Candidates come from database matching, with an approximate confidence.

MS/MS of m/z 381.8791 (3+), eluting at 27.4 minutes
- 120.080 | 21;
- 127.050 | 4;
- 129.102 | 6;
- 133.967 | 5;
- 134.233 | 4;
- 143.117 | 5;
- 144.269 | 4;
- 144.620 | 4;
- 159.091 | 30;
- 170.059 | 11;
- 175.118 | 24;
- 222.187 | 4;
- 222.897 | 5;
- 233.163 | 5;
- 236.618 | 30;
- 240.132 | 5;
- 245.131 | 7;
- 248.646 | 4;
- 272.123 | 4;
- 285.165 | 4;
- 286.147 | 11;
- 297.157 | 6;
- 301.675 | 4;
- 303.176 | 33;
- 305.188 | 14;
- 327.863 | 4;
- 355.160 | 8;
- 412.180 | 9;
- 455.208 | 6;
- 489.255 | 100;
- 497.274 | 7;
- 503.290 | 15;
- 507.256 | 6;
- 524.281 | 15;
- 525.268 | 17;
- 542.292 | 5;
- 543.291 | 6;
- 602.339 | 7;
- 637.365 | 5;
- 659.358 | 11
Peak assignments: 175.118 y1; 303.176 y2; 489.255 y3; 245.131 y3^2; 602.339 y4; 301.675 y4^2; 659.358 y5; 542.292 b5; 285.165 y2-H2O; 286.147 y2-NH3; 236.618 y3-NH3^2; 240.132 b2-NH3; 120.080 b2-H2O^2; 355.160 b3-NH3; 524.281 b5-H2O; 525.268 b5-NH3; 637.365 b6-H2O; 159.091 immonium W
Likeliest peptide: QKDLGIWQR
Certainty: near certain, 99%
Molecular formula: C51H82N16O14
Mass error: -3.6 ppm
Explained intensity: 71%
Protein match: Double-stranded RNA-specific adenosine deaminase adr-2 (adr-2, Q22618)
Location: 476-484
Taxon: Caenorhabditis elegans
Measured neutral mass: 1142.615 Da

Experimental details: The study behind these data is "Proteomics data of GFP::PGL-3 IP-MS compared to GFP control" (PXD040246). Sample origin: Caenorhabditis elegans. Sample conditions: material: embryos; treatment: heat stress (26 °C); extract: GFP-Trap immunoprecipitation. Digested with trypsin. Spectra from Orbitrap Exploris 480, fragmentation method HCD.